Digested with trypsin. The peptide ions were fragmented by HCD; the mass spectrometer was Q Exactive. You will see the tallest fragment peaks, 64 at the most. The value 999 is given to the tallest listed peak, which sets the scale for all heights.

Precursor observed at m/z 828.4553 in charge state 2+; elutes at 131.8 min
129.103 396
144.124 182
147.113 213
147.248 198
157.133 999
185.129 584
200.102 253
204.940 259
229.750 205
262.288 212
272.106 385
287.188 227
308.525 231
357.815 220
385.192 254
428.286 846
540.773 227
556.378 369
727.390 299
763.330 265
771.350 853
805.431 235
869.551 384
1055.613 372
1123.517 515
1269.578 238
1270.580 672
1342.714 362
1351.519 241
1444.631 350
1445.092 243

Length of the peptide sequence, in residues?
The peptide has 15 residues.

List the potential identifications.
* AIEGTEWEALKPALK - 0.99

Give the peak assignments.
157.133 a2; 428.286 y4; 185.129 b2; 129.103 y1-H2O; 869.551 y8; 1055.613 y9; 556.378 y5; 1342.714 y12; 727.390 y13-H2O^2; 147.113 y1

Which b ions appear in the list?
b2.

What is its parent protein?
Large ribosomal subunit protein uL10c (LOC112279061, A9SGM3), residues 109 to 123; it is shared, with other genes numbering 1.

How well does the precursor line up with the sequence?
The error is +1.8 ppm, given a calculated m/z of 828.4538.

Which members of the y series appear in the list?
y1, y4, y5, y8, y9 and y12.